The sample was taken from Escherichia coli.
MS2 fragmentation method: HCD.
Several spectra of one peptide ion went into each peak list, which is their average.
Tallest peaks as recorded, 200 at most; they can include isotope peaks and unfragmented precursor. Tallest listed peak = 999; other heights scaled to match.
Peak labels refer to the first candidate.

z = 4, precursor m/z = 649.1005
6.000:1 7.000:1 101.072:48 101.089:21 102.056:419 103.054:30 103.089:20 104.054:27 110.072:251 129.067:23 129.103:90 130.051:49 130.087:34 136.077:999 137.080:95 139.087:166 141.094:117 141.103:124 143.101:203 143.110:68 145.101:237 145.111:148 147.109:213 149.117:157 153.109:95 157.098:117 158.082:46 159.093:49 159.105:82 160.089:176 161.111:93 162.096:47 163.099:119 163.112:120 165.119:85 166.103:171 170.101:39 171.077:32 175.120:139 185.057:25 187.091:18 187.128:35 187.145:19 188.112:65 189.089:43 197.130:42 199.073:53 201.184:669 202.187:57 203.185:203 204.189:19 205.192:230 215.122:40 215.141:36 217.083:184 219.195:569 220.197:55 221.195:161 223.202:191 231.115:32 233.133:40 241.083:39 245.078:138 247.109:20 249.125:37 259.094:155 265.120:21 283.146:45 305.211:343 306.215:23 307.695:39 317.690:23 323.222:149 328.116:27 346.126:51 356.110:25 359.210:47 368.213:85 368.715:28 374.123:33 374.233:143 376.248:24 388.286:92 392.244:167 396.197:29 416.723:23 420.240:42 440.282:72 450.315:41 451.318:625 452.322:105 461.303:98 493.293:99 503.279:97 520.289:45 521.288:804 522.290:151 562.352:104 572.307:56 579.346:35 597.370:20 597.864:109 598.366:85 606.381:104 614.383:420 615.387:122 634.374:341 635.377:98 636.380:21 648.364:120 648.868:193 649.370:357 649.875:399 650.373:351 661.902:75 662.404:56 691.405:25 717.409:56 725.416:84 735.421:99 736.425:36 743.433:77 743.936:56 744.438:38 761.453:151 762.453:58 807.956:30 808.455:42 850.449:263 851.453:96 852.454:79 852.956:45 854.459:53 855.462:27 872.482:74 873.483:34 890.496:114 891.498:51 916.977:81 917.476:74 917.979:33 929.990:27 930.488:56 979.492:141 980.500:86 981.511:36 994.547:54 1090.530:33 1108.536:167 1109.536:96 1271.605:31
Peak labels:
| m/z | ion |
|---|---|
| 451.318 | y1+ +K(itraq8) |
| 614.383 | y2+ +Y |
| 307.695 | y2++ |
| 761.453 | y3+ +F |
| 890.496 | y4+ +E |
| 661.902 | y5++ +K(itraq8) |
| 743.433 | y6++ +Y |
| 807.956 | y7++ +E |
| 872.482 | y8++ +E |
| 929.990 | y9++ +D |
| 392.244 | b1+ +(itraq8)-S |
| 521.288 | b2+ +E |
| 634.374 | b3+ +I |
| 735.421 | b4+ +T |
| 850.449 | b5+ +D |
| 979.492 | b6+ +E |
| 1108.536 | b7+ +E |
| 1271.605 | b8+ +Y |
| 916.977 | b10++ +K(itraq8)E |
| 503.279 | b2-H2O+ |
| 717.409 | b4-H2O+ |
| 1090.530 | b7-H2O+ |
| 493.293 | a2+ |
| 606.381 | a3+ |
| 328.116 | internal TDE-H2O |
| 346.126 | internal TDE |
| 356.110 | internal DEE-H2O |
| 374.123 | internal DEE |
| 725.416 | internal EYK(itraq8) |
| 854.459 | internal EEYK(itraq8) |
| 102.056 | immonium E |
| 136.077 | immonium Y |
| 305.211 | cleaved tag |
| 137.080 | immonium Y 13C |
| 306.215 | cleaved tag 13C |
| 452.322 | y1+ 13C |
| 522.290 | b2+ 13C |
| 615.387 | y2+ 13C |
| 635.377 | b3+ 13C |
| 636.380 | b3+ 13C2 |
| 662.404 | y5++ 13C |
| 736.425 | b4+ 13C |
| 743.936 | y6++ 13C |
| 744.438 | y6++ 13C2 |
| 762.453 | y3+ 13C |
| 808.455 | y7++ 13C |
| 851.453 | b5+ 13C |
| 852.454 | b5+ 13C2 |
| 855.462 | internal EEYK(itraq8) 13C |
| 891.498 | y4+ 13C |
| 917.476 | b10++ 13C |
| 917.979 | b10++ 13C2 |
| 930.488 | y9++ 13C |
| 980.500 | b6+ 13C |
| 981.511 | b6+ 13C2 |
| 1109.536 | b7+ 13C |
Suggested sequence: (itraq8)-SEITDEEYK(itraq8)EFYK(itraq8), probability 99%
PTMs: an iTRAQ 8-plex tag on the N-terminus, an iTRAQ 8-plex tag on K9 and an iTRAQ 8-plex tag on K13
Matched intensity: 44%
Bond coverage: 12 of 12
Protein: Chaperone protein HtpG (htpG, P0A6Z3)
Protein's organism: Escherichia coli